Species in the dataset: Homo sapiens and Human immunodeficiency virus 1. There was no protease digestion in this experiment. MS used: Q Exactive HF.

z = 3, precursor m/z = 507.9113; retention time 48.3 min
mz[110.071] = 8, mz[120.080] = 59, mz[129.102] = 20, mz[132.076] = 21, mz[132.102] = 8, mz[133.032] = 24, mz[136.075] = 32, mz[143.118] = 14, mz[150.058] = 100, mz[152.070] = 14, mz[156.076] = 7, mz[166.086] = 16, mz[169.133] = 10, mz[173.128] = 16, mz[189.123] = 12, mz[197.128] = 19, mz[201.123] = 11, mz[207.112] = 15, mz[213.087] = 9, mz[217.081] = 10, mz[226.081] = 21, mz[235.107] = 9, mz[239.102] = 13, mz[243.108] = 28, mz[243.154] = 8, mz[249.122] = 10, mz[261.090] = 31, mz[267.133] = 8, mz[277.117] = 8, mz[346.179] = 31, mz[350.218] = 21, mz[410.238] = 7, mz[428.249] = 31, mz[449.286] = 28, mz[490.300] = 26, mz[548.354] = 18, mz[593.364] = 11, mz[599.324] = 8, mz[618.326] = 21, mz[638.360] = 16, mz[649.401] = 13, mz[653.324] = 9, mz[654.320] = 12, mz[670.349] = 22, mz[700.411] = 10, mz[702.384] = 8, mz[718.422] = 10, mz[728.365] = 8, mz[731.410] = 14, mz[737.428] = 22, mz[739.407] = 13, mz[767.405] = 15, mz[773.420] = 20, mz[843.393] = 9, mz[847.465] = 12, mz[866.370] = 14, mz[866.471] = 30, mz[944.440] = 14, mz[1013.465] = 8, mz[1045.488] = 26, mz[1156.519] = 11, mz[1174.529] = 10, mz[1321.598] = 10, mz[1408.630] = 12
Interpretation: LSFETTDESLRSH
Probability correct: 0.99
Elemental formula: C64H100N18O25
Monoisotopic mass: 1520.7107 Da
Precursor error: +0.9 ppm
Cleavages seen: 10 of 12
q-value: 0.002
Precursor neutral mass: 1520.712 Da
Matched peaks:
120.080,imm. F
243.108,y2
1045.488,y9
173.128,a2
944.440,y8
1408.630,y12
1156.519,y10-18
201.123,b2
1174.529,y10
1321.598,y11
843.393,y7
110.071,imm. H
599.324,y5
728.365,y6
156.076,y1